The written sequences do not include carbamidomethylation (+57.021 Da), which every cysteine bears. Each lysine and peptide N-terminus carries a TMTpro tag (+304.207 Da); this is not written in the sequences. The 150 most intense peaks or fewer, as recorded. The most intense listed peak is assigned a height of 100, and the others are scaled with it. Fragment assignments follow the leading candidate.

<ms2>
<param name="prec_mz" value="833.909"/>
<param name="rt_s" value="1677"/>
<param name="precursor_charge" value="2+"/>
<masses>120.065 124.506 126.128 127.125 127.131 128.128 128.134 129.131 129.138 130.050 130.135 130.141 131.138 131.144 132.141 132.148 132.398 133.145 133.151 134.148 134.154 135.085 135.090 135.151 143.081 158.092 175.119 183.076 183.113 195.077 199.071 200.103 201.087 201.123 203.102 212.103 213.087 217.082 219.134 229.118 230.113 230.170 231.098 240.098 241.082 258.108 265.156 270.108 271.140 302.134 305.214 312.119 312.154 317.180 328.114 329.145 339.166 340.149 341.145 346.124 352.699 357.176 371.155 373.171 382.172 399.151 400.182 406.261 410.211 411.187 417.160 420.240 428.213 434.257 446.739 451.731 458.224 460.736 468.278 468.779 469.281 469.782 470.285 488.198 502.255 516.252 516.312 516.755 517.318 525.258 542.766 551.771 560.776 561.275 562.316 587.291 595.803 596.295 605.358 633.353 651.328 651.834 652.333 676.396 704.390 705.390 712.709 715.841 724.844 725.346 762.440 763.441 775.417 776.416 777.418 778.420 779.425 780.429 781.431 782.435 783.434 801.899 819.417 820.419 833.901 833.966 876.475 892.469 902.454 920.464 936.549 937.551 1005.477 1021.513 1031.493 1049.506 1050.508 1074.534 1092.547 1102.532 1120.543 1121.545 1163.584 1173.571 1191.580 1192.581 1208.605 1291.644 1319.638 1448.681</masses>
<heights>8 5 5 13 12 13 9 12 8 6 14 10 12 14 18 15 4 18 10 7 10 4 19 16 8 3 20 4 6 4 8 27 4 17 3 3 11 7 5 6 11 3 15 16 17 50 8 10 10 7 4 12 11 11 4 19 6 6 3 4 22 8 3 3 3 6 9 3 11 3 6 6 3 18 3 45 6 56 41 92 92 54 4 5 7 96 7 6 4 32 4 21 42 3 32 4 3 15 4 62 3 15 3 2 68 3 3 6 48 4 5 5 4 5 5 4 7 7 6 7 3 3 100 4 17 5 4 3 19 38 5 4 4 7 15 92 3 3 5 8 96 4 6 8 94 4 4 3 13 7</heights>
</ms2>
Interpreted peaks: 120.065: y(1), 219.134: y(2), 434.257: b(1), 562.316: b(2), 633.353: b(3), 704.390: b(4), 819.417: b(5), 920.464: b(6), 1049.506: b(7), 1120.543: b(8), 1191.580: b(9), 1319.638: b(10), 1448.681: b(11), 201.123: y(2)-18, 458.224: y(4)-18, 902.454: b(6)-18, 1031.493: b(7)-18, 1102.532: b(8)-18, 1173.571: b(9)-18, 406.261: a(1), 605.358: a(3), 676.396: a(4), 892.469: a(6), 1021.513: a(7), 1092.547: a(8), 1163.584: a(9), 1291.644: a(10), 258.108: int AAD, 271.140: int QAA, 302.134: int TEA, 328.114: int DTE-18, 329.145: int AQE, 339.166: int QEV-18, 346.124: int DTE, 357.176: int QEV, 373.171: int TEAA, 400.182: int EAAQ, 417.160: int ADTE, 428.213: int AQEV, 305.214: cleaved tag, 126.128: reporter ion, 127.125: reporter ion, 127.131: reporter ion, 128.128: reporter ion, 128.134: reporter ion, 129.131: reporter ion, 129.138: reporter ion, 130.135: reporter ion, 130.141: reporter ion, 131.138: reporter ion, 131.144: reporter ion, 132.141: reporter ion, 132.148: reporter ion, 133.145: reporter ion, 133.151: reporter ion, 134.148: reporter ion, 134.154: reporter ion, 135.151: reporter ion, 705.390: b(4)+i, 820.419: b(5)+i, 1050.508: b(7)+i, 1121.545: b(8)+i, 1192.581: b(9)+i
Peptide candidates:
#1 EQAADTEAAQEVT (0.99)
Matched intensity: 49%
Cleavages seen: 12 of 12
Taxon: Mus musculus
Observed mass: 1665.803 Da
Cleavage: one end was not made by the enzyme
Order not fixed by the main ion series: none

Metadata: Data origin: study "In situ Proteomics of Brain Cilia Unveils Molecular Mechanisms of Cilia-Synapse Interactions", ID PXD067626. The sample is from Mus musculus. Experimental condition: extract: streptavidin-enriched biotinylated proteins; fraction: fraction 1. Digested with trypsin. Fragmentation was carried out by HCD.